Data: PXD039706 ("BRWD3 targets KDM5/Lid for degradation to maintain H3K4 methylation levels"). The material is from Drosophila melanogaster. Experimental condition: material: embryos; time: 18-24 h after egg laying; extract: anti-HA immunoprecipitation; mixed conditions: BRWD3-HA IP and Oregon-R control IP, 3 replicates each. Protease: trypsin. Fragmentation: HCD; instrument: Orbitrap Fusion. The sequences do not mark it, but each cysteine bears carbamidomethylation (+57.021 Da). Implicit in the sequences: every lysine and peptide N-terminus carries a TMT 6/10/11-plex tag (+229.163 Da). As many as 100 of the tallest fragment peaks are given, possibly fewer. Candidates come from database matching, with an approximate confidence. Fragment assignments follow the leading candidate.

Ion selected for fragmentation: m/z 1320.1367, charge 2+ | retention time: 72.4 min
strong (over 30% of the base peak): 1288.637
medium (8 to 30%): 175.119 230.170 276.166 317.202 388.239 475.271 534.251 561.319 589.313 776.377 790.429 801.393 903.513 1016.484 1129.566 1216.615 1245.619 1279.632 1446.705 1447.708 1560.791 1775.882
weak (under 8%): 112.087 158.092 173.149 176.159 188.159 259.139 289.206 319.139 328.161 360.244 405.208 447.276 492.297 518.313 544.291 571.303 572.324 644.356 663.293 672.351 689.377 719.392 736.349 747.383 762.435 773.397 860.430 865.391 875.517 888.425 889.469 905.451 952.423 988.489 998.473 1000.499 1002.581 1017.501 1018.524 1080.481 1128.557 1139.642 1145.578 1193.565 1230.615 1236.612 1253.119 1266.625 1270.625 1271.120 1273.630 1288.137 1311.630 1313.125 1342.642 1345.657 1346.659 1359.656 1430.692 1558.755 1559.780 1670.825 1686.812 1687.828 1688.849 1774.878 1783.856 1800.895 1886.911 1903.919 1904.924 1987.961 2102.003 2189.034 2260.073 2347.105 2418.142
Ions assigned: 175.119 (y1 +R), 276.166 (y2 +T), 405.208 (y3 +E), 534.251 (y4 +E), 663.293 (y5 +E), 776.377 (y6 +L), 889.469 (y7 +L), 1145.578 (y9 +QQ), 1216.615 (y10 +A), 1345.657 (y11 +E), 1446.705 (y12 +T), 1559.780 (y13 +L), 1774.878 (y15 +SQ), 1903.919 (y16 +E), 317.202 (b1 +S), 388.239 (b2 +A), 475.271 (b3 +S), 589.313 (b4 +N), 736.349 (b5 +M(+15.99)), 865.391 (b6 +E), 952.423 (b7 +S), 1080.481 (b8 +Q), 1193.565 (b9 +L), 158.092 (y1-NH3), 259.139 (y2-NH3), 1000.499 (y8-NH3), 1128.557 (y9-NH3), 1670.825 (y14-NH3), 1886.911 (y16-NH3), 571.303 (b4-H2O), 672.351 (b5-CH4SO), 801.393 (b6-CH4SO), 888.425 (b7-CH4SO), 1016.484 (b8-CH4SO), 1129.566 (b9-CH4SO), 1230.615 (b10-CH4SO), 1359.656 (b11-CH4SO), 1430.692 (b12-CH4SO), 1558.755 (b13-CH4SO), 1686.812 (b14-CH4SO), 289.206 (a1), 360.244 (a2), 447.276 (a3), 561.319 (a4), 1288.137 (prec-CH4SO²⁺), 1311.630 (prec-NH3²⁺), 328.161 (int(AQQ)), 112.087 (imm R-NH3), 230.170 (cleaved tag), 1346.659 (y11+i), 1447.708 (y12+i), 1560.791 (y13+i)
Sequence: SASNM(+15.99)ESQLTEAQQLLEEETR (99%)
Formula: C104[13C]4H180N29[15N]O44S
Monoisotopic mass: 2638.2595 Da
Explained intensity: 55%
Measured neutral mass: 2638.259 Da
Order taken from the database: none